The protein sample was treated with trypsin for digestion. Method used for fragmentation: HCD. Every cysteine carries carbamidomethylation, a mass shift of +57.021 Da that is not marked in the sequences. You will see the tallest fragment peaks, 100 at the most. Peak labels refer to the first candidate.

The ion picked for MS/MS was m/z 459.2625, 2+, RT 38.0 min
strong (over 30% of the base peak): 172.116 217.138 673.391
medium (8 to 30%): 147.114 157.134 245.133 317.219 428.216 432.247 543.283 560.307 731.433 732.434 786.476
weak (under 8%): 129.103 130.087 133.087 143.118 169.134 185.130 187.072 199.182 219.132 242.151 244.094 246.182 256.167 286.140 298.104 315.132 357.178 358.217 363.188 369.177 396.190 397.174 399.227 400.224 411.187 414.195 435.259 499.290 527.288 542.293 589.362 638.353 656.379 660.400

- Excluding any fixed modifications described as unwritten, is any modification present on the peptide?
  Yes, it is modified: deamidation on N5.

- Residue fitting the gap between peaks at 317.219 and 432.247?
  Peak-to-peak difference 115.028; matches asparagine (N) with deamidation, residue mass 115.027.

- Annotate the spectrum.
  147.114: y1, 246.182: y2, 317.219: y3, 432.247: y4, 560.307: y5, 673.391: y6, 786.476: y7, 245.133: b2, 358.217: b3, 129.103: y1-H2O, 130.087: y1-NH3, 543.283: y5-NH3, 217.138: a2, 187.072: int(N[+0.9840]A), 242.151: int(LQ), 244.094: int(QN[+0.9840]), 286.140: int(N[+0.9840]AV), 315.132: int(QN[+0.9840]A), 357.178: int(LQN[+0.9840]), 428.216: int(LQN[+0.9840]A)

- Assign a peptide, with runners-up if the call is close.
    MLLQN[+0.9840]AVK (very high, 99%)

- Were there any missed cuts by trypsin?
  Count: 0.

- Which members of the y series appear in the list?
  y1, y2, y3, y4, y5, y6 and y7.

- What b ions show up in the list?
  b2 and b3.

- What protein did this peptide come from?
  Sister chromatid cohesion protein DCC1 (DSCC1, Q9BVC3), residues 275 to 282.